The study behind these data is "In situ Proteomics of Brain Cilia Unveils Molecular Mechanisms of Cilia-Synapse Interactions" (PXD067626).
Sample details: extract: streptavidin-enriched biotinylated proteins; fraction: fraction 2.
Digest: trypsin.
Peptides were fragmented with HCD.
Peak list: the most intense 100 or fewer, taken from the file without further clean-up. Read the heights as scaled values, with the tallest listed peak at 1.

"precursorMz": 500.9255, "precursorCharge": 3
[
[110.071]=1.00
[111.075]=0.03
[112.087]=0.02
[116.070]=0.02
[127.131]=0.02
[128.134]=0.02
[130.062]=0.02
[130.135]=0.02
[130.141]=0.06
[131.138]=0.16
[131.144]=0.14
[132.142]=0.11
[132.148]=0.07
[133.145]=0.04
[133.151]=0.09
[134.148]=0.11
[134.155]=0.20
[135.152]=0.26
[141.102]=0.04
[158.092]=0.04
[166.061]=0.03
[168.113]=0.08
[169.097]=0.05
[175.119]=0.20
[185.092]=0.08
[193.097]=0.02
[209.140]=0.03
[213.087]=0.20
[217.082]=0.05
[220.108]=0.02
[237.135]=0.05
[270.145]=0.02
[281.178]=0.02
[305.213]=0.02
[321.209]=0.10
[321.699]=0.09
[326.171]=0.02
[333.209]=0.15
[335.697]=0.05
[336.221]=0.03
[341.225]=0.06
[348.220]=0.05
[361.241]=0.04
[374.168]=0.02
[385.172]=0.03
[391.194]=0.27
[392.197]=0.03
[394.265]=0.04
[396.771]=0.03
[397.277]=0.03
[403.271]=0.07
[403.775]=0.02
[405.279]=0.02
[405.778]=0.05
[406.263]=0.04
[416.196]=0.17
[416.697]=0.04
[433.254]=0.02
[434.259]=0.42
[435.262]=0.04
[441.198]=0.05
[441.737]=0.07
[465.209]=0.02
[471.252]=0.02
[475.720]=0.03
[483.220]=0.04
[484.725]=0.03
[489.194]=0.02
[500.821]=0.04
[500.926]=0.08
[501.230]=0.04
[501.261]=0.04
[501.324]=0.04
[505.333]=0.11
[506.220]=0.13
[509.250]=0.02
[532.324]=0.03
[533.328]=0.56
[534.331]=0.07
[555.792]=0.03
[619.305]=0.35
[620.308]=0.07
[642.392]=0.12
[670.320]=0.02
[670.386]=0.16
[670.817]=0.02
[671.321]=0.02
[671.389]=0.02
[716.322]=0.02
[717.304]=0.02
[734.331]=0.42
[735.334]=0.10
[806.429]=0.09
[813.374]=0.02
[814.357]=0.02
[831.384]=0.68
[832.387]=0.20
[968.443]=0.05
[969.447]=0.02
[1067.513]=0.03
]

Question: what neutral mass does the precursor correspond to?
That works out to 1499.755 Da: (m/z − 1.00728) × 3.

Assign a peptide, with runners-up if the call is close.
[TMTpro]-EVHPDIDSER
Certainty: 99%

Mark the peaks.
110.071 is immonium H; 111.075 is immonium H isotope; 112.087 is immonium R-NH3; 127.131 is tag reporter; 128.134 is tag reporter; 130.135 is tag reporter; 130.141 is tag reporter; 131.138 is tag reporter; 131.144 is tag reporter; 132.142 is tag reporter; 132.148 is tag reporter; 133.145 is tag reporter; 133.151 is tag reporter; 134.148 is tag reporter; 134.155 is tag reporter; 135.152 is tag reporter; 158.092 is y(1)-NH3; 175.119 is y(1); 185.092 is PD-CO internal; 209.140 is VH-CO internal; 213.087 is PD internal; 217.082 is SE internal; 237.135 is VH internal; 305.213 is tag ion; 326.171 is PDI internal; 335.697 is b(3)++; 374.168 is y(3)-NH3; 391.194 is y(3); 392.197 is y(3) isotope; 406.263 is a(1); 416.196 is y(7)++; 416.697 is y(7)++ isotope; 434.259 is b(1); 435.262 is b(1) isotope; 441.198 is PDID internal; 441.737 is b(5)++; 475.720 is y(8)-H2O++; 484.725 is y(8)++; 489.194 is y(4)-NH3; 500.926 is precursor+++; 501.261 is precursor+++ isotope; 505.333 is a(2); 506.220 is y(4); 533.328 is b(2); 534.331 is b(2) isotope; 555.792 is b(7)++; 619.305 is y(5); 620.308 is y(5) isotope; 642.392 is a(3); 670.386 is b(3); 671.389 is b(3) isotope; 716.322 is y(6)-H2O; 717.304 is y(6)-NH3; 734.331 is y(6); 735.334 is y(6) isotope; 813.374 is y(7)-H2O; 814.357 is y(7)-NH3; 831.384 is y(7); 832.387 is y(7) isotope; 968.443 is y(8); 969.447 is y(8) isotope; 1067.513 is y(9)